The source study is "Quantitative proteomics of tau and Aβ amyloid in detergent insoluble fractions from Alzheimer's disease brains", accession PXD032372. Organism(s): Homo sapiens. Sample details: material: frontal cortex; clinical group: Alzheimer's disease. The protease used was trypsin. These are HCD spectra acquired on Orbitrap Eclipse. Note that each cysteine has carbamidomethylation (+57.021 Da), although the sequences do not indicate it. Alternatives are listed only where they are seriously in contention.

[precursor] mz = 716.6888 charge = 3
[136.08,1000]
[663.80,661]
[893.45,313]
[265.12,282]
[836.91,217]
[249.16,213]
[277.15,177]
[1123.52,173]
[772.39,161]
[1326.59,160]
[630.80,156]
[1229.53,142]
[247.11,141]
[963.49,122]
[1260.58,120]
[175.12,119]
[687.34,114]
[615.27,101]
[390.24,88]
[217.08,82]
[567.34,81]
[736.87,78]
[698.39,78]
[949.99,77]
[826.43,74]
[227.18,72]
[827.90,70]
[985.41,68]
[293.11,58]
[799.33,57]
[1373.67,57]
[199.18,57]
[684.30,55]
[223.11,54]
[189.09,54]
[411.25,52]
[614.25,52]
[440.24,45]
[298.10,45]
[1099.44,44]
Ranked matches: {"YILLVGYPPFWDEDQHR": "almost certain, 99%"}
Molecular formula: C103H142N24O27 | Calculated monoisotopic mass: 2147.0476 Da | Mass error: -1.4 ppm | Observed mass: 2147.045 Da | Termini: one end was not made by the enzyme | Residues the ladder does not order: Y1-I2, L4-Y7, P9-F10, E13-D14, Q15-H16
Fragment annotation:
[136.08,1000] (immonium Y)
[663.80,661] (y10^2)
[893.45,313] (unknown)
[265.12,282] (unknown)
[836.91,217] (unknown)
[249.16,213] (a2)
[277.15,177] (b2)
[1123.52,173] (unknown)
[772.39,161] (unknown)
[1326.59,160] (y10)
[630.80,156] (unknown)
[1229.53,142] (y9)
[247.11,141] (unknown)
[963.49,122] (unknown)
[1260.58,120] (unknown)
[175.12,119] (y1)
[687.34,114] (unknown)
[615.27,101] (y9^2)
[390.24,88] (b3)
[217.08,82] (unknown)
[567.34,81] (unknown)
[736.87,78] (unknown)
[698.39,78] (unknown)
[949.99,77] (unknown)
[826.43,74] (unknown)
[227.18,72] (internal-IL)
[827.90,70] (unknown)
[985.41,68] (y7)
[293.11,58] (unknown)
[799.33,57] (y6)
[1373.67,57] (unknown)
[199.18,57] (internal-IL-28)
[684.30,55] (y5)
[223.11,54] (unknown)
[189.09,54] (unknown)
[411.25,52] (unknown)
[614.25,52] (unknown)
[440.24,45] (y3)
[298.10,45] (unknown)
[1099.44,44] (unknown)